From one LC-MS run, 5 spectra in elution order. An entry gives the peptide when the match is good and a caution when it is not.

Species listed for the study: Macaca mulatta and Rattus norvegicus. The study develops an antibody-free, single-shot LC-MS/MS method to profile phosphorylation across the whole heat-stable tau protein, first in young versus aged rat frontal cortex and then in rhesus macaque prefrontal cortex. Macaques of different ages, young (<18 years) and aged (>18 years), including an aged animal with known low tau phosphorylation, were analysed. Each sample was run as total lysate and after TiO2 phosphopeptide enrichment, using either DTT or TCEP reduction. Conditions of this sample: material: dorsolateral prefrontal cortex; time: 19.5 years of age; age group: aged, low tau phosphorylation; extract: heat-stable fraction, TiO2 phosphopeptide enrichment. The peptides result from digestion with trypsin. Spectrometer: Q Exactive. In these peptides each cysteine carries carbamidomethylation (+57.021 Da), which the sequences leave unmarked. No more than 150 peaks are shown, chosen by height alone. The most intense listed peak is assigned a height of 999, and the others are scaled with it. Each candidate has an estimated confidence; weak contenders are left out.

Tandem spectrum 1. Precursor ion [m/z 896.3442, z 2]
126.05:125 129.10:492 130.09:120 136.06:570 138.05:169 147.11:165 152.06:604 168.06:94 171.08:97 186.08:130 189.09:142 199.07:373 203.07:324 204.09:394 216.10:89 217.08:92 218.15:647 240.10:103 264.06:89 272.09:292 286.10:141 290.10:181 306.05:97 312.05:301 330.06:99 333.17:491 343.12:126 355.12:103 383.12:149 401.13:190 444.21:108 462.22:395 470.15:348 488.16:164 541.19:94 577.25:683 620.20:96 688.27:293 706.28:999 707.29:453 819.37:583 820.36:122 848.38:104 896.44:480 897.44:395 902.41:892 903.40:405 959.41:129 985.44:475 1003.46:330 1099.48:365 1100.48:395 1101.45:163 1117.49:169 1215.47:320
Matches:
- ESSDSANTT[+79.9663]IEDEDAK [80%]
- ESSDSANT[+79.9663]TIEDEDAK [20%]
The fragments leave the site open.
Identified fragments (first sequence):
147.11 → y1
218.15 → y2
333.17 → y3
462.22 → y4
577.25 → y5
706.28 → y6
819.37 → y7
1215.47 → y10
217.08 → b2
129.10 → y1-H2O
130.09 → y1-NH3
444.21 → y4-H2O
688.27 → y6-H2O
902.41 → y8-H3PO4
1003.46 → y9-H3PO4
1117.49 → y10-H3PO4
199.07 → b2-H2O
286.10 → b3-H2O
401.13 → b4-H2O
488.16 → b5-H2O
189.09 → a2
203.07 → internal SD
216.10 → internal NT
272.09 → internal SSD-H2O
290.10 → internal SSD
707.29 → y6 iso1

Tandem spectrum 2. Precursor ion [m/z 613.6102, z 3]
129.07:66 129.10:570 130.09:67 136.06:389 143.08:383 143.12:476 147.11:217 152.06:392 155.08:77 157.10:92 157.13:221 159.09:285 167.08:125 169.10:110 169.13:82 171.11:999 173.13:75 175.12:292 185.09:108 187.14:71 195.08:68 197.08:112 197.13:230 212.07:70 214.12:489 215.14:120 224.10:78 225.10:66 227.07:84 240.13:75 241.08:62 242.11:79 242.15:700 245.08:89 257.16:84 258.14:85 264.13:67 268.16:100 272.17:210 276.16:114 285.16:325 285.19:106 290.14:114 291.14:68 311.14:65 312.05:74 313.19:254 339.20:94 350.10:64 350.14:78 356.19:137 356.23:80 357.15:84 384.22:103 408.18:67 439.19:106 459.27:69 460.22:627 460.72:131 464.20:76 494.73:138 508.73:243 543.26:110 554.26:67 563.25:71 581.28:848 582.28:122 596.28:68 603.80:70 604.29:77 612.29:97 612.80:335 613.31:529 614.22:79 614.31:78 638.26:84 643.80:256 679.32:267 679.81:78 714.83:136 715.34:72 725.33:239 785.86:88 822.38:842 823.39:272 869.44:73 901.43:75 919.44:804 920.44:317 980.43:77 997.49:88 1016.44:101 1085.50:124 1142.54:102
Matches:
- VAAAAAGSGPS[+79.9663]PPGSPGHDR [99%]
Identified fragments:
175.12 → y1
290.14 → y2
581.28 → y5
291.14 → y5++
725.33 → y7
822.38 → y8
919.44 → y9
460.22 → y9++
171.11 → b2
242.15 → b3
313.19 → b4
384.22 → b5
901.43 → y9-H2O
494.73 → y10-H3PO4++
1085.50 → y11-H3PO4
543.26 → y11-H3PO4++
1142.54 → y12-H3PO4
643.80 → y14-H3PO4++
679.32 → y15-H3PO4++
714.83 → y16-H3PO4++
785.86 → y18-H3PO4++
143.12 → a2
285.19 → a4
356.23 → a5
129.07 → internal AG
143.08 → internal AA
155.08 → internal GP
157.10 → internal SP-CO
167.08 → internal SP-H2O
185.09 → internal SP
214.12 → internal AAA
224.10 → internal SGP-H2O
242.11 → internal SGP
285.16 → internal AAAA
460.72 → y9++ iso1
582.28 → y5 iso1
679.81 → y15-H3PO4++ iso1
715.34 → y16-H3PO4++ iso1
823.39 → y8 iso1
920.44 → y9 iso1

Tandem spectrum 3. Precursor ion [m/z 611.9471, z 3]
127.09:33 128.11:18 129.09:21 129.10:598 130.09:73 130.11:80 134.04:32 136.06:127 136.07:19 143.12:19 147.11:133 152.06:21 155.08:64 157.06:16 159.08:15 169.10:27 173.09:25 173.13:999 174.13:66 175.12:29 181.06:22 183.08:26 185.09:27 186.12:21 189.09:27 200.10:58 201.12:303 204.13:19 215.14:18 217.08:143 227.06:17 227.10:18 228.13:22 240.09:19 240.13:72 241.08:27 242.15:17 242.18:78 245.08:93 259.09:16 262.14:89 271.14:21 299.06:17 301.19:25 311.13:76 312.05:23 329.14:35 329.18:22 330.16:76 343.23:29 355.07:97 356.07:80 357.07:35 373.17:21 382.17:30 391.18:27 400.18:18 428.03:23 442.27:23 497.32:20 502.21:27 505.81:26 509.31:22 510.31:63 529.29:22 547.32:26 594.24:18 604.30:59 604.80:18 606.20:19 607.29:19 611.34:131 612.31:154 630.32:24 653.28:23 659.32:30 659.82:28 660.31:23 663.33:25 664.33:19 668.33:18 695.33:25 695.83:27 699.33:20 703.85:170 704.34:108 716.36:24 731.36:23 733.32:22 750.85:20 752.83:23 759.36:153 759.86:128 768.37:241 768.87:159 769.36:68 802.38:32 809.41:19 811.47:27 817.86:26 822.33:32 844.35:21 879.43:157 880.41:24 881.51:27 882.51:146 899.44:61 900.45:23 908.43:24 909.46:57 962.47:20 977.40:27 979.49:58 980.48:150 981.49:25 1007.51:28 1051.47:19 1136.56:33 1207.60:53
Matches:
- SLEAQAEKYS[+79.9663]QKEDK [99%]
Identified fragments:
147.11 → y1
262.14 → y2
391.18 → y3
977.40 → y7
653.28 → y10++
752.83 → y12++
201.12 → b2
330.16 → b3
594.24 → b10++
844.35 → b14++
129.10 → y1-H2O
130.09 → y1-NH3
373.17 → y3-H2O
716.36 → y6-H3PO4
879.43 → y7-H3PO4
1007.51 → y8-H3PO4
1136.56 → y9-H3PO4
1207.60 → y10-H3PO4
604.30 → y10-H3PO4++
668.33 → y11-H3PO4++
703.85 → y12-H3PO4++
768.37 → y13-H3PO4++
173.13 → a2
200.10 → internal AQ
217.08 → internal ED-CO
227.06 → internal ED-H2O
245.08 → internal ED
311.13 → internal EAQ-H2O
329.14 → internal EAQ
329.18 → internal AEK
400.18 → internal EAQA
136.07 → imm(Y)
130.11 → y1-H2O iso1
174.13 → a2 iso1
604.80 → y10-H3PO4++ iso1
704.34 → y12-H3PO4++ iso1
768.87 → y13-H3PO4++ iso1

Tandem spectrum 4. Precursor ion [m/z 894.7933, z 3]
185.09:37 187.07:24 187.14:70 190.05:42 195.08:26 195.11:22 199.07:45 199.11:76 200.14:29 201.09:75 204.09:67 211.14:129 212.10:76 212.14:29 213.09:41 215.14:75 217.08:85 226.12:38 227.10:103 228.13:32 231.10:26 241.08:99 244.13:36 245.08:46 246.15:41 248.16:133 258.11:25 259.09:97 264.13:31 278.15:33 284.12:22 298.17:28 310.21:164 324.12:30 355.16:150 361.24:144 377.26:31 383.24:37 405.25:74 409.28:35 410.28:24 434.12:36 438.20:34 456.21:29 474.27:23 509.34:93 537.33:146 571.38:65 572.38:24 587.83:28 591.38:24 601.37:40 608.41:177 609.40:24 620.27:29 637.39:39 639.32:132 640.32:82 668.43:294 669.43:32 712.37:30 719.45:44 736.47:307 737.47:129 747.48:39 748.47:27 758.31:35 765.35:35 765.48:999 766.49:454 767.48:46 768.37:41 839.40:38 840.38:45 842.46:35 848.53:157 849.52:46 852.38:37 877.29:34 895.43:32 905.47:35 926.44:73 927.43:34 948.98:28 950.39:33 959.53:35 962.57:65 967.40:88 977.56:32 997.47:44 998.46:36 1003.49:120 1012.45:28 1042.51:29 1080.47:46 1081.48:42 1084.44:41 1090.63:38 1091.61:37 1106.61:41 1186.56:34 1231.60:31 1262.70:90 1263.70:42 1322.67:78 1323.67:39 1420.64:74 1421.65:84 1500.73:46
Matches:
- KAPLVVQPEQTASEEET[+79.9663]PPPLLTK [98%]
Identified fragments:
248.16 → y2
361.24 → y3
571.38 → y5
668.43 → y6
765.48 → y7
383.24 → y7++
1420.64 → y12
200.14 → b2
509.34 → b5
608.41 → b6
736.47 → b7
1090.63 → b10
1262.70 → b12
747.48 → y7-H2O
977.56 → y9-H3PO4
1106.61 → y10-H3PO4
1186.56 → y10-H2O
1322.67 → y12-H3PO4
591.38 → b6-NH3
719.45 → b7-NH3
187.14 → internal LT-CO
195.11 → internal PP
199.07 → internal SE-H2O
199.11 → internal PE-CO
211.14 → internal PL
215.14 → internal LT
217.08 → internal SE
226.12 → internal QP
227.10 → internal PE
228.13 → internal VQ
231.10 → internal EE-CO
241.08 → internal EE-H2O
258.11 → internal EQ
259.09 → internal EE
310.21 → internal PLV
355.16 → internal QPE
405.25 → internal PPPL
409.28 → internal PLVV
537.33 → internal PLVVQ
572.38 → y5 iso1
669.43 → y6 iso1
737.47 → b7 iso1
748.47 → y7-H2O iso1
766.49 → y7 iso1
767.48 → y7 iso2
1263.70 → b12 iso1
1323.67 → y12-H3PO4 iso1
1421.65 → y12 iso1

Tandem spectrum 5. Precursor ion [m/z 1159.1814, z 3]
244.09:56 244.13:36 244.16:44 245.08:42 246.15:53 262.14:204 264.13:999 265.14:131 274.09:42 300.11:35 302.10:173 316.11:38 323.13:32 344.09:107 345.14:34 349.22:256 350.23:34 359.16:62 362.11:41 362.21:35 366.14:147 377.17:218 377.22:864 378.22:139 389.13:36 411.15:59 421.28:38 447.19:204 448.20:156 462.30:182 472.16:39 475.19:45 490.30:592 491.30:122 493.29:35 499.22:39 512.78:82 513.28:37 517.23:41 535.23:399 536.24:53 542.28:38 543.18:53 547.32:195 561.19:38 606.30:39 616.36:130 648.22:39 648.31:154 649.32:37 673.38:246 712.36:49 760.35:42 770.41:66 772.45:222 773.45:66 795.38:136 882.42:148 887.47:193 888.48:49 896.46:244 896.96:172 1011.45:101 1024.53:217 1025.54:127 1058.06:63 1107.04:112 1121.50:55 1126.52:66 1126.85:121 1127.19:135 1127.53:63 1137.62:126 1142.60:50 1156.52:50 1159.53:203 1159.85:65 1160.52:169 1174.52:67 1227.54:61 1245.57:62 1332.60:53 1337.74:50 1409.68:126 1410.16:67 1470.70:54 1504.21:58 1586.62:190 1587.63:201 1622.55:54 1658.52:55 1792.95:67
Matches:
- GEDAGMSSEDDGLPRS[+79.9663]PPEMSLLHDVGPGTTIK [90%]
Identified fragments:
616.36 → y6
673.38 → y7
772.45 → y8
887.47 → y9
1024.53 → y10
512.78 → y10++
1137.62 → y11
1337.74 → y13
896.46 → y17++
302.10 → b3
561.19 → b6
648.22 → b7
1142.60 → y22-H3PO4++
543.18 → b6-H2O
1586.62 → b16-H3PO4
1126.52 → parent-H3PO4+++
244.09 → internal DAG
316.11 → internal EDA
344.09 → internal S[+79.9663]PP-H2O
362.11 → internal S[+79.9663]PP
773.45 → y8 iso1
896.96 → y17++ iso1
1025.54 → y10 iso1
1126.85 → parent-H3PO4+++ iso1
1127.19 → parent-H3PO4+++ iso2
1127.53 → parent-H3PO4+++ iso3
1587.63 → b16-H3PO4 iso1